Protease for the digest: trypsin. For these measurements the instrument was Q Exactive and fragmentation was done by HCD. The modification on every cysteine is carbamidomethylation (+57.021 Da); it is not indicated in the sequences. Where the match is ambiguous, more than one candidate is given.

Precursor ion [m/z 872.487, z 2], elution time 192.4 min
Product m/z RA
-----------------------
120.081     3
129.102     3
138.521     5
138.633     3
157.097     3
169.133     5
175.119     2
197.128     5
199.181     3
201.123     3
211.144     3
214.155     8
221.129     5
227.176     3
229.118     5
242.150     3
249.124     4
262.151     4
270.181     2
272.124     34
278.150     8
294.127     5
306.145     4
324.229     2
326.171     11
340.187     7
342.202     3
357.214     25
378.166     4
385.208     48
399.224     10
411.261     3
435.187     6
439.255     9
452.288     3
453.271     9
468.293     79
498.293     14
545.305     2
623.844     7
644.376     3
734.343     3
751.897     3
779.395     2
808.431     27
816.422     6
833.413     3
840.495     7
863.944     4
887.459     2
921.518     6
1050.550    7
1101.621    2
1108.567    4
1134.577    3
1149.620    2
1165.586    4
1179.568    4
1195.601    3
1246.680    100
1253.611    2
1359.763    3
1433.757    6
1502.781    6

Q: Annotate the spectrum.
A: 175.119 (y1 +R) | 468.293 (y4 +PPV) | 808.431 (y8) | 921.518 (y9 +I) | 1050.550 (y10 +E) | 1149.620 (y11 +V) | 1246.680 (y12 +P) | 623.844 (y12^2+) | 1359.763 (y13 +I) | 157.097 (b2 +GV) | 272.124 (b3 +D) | 385.208 (b4 +L) | 498.293 (b5 +I) | 129.102 (a2) | 357.214 (a4) | 169.133 (int PV-CO) | 197.128 (int PV) | 199.181 (int LI-CO) | 201.123 (int DL-CO) | 211.144 (int IP) | 227.176 (int LI) | 229.118 (int DL) | 324.229 (int LIP) | 326.171 (int PVE) | 340.187 (int EIP) | 342.202 (int DLI) | 439.255 (int DLIP)

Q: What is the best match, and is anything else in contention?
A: GVDLIPVEIPGADPPVR (0.99)

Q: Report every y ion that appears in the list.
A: y1, y4, y8, y9, y10, y11, y12 and y13.

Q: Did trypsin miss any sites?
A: None.

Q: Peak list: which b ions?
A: b2, b3, b4 and b5.